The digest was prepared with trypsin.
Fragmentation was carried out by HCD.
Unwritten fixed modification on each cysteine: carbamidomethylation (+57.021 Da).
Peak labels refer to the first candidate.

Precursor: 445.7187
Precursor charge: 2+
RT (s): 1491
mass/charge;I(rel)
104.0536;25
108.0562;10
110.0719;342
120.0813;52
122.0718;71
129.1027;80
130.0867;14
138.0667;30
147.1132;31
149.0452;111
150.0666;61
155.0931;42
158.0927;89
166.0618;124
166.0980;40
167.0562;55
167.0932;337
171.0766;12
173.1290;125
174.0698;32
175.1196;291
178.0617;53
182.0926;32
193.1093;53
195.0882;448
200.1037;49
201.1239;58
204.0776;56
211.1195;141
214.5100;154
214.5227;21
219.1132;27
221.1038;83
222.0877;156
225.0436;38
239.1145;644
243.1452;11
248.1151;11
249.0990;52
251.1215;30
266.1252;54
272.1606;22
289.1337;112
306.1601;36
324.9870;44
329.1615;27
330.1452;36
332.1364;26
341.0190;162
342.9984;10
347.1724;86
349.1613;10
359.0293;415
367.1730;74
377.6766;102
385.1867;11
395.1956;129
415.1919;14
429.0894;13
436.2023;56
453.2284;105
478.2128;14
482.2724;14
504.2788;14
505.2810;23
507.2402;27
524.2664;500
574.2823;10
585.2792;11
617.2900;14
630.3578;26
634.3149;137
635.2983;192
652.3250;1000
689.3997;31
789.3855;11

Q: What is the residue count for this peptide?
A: Length: 7 residues.

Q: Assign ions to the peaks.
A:
104.0536	imm(M)
110.0719	imm(H)
120.0813	imm(F)
158.0927	y1-NH3
175.1196	y1
200.1037	int QA
211.1195	a2
219.1132	int AF
221.1038	b2-H2O
239.1145	b2
266.1252	int HQ
289.1337	y2-NH3
306.1601	y2
347.1724	int QAF
349.1613	b3-H2O
367.1730	b3
395.1956	y6++
436.2023	y3-NH3
453.2284	y3
478.2128	int QAFM
507.2402	y4-NH3
524.2664	y4
585.2792	b5
635.2983	y5-NH3
652.3250	y5
789.3855	y6

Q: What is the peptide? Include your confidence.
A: THQAFMR
Assignment confidence: firm
Lower-ranked matches: none close

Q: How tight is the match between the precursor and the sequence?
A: theoretical_mz=445.7187; error=0.0 ppm.